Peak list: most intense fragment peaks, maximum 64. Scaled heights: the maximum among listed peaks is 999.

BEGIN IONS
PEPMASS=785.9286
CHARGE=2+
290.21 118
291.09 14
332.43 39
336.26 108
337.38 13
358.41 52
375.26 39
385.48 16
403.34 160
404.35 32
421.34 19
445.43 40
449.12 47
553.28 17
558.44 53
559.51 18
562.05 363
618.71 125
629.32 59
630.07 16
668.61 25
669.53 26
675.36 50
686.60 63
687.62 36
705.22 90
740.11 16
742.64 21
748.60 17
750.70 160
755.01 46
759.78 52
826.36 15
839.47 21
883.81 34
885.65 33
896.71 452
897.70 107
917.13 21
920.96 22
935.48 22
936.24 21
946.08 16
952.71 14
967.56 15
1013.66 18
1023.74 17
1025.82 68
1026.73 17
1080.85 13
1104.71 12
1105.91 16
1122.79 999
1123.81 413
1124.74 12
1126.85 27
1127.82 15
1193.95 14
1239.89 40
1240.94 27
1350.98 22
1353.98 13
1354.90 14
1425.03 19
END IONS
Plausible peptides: {"(fo)-GYSLPEPIQLLNAK": "medium", "GYS(fo)LPEPIQLLNAK": "very low"}
Species: Escherichia coli
Annotation for the leading candidate:
332.43  y_3
336.26  b_3
445.43  y_4
558.44  y_5
559.51  y_5 isotope
562.05  y_10^2+
618.71  y_11^2+
668.61  y_6-H2O
669.53  y_6-NH3
675.36  b_6
686.60  y_6
687.62  y_6 isotope
885.65  b_8
896.71  y_8
897.70  y_8 isotope
1025.82  y_9
1026.73  y_9 isotope
1122.79  y_10
1123.81  y_10 isotope
1126.85  b_10
1127.82  b_10 isotope
1239.89  b_11
1240.94  b_11 isotope

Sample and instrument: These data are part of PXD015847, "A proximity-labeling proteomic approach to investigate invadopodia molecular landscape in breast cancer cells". Taxonomy: Homo sapiens. Sample details: strain: MDA-MB-231; material: cells; extract: avidin pulldown of biotinylated proteins. Proteins were cut into peptides with trypsin. The data come from LTQ Orbitrap Velos. Fragment tolerance: 0.5 m/z.